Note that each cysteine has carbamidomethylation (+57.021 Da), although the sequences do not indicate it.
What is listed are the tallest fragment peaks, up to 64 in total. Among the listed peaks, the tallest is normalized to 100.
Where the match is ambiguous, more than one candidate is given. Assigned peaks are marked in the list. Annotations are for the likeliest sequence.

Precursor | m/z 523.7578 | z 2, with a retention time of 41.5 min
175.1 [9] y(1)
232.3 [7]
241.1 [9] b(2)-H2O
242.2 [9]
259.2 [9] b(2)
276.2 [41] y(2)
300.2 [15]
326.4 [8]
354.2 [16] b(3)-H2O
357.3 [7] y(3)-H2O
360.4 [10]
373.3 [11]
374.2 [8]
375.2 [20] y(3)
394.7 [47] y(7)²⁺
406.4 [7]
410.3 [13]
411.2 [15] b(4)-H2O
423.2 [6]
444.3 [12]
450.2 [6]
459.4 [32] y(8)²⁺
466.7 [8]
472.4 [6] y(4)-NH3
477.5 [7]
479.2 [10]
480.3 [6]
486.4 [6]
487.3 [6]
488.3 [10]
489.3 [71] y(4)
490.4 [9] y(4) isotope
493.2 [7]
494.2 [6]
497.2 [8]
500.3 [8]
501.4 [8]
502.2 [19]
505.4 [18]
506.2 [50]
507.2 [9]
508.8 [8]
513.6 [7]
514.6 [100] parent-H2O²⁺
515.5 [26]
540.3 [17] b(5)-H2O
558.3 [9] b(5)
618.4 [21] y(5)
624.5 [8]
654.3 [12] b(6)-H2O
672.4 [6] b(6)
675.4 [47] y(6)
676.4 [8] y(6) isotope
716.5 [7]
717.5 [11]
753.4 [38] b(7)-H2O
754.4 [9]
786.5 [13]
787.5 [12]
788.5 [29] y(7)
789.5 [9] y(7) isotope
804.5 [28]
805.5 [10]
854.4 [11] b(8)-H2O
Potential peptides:
1. EELGENVTR [near certain, 99%]
PTMs: none
Chemical formula: C42H71N13O18
Theoretical neutral mass: 1045.5040 Da
Cleavages seen: 8 of 8
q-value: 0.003
Protein: Uncharacterized protein (MXAN_3695, Q1D641)
Residues: 17-25
Taxon: Myxococcus xanthus
Precursor neutral mass: 1045.501 Da
Order taken from the database: none

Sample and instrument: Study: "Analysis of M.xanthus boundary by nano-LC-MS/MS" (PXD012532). Biological source: Myxococcus xanthus DK 1622. Conditions of this sample: strain: DK1622; material: colony cells from interaction zone; medium: CTT agar (1.5%); pairing: wild type with wild type (non-boundary); genotype: wild type. The protease used was trypsin. Fragmentation by CID; spectra measured on LTQ Orbitrap Velos. Fragment tolerance: 0.5 m/z.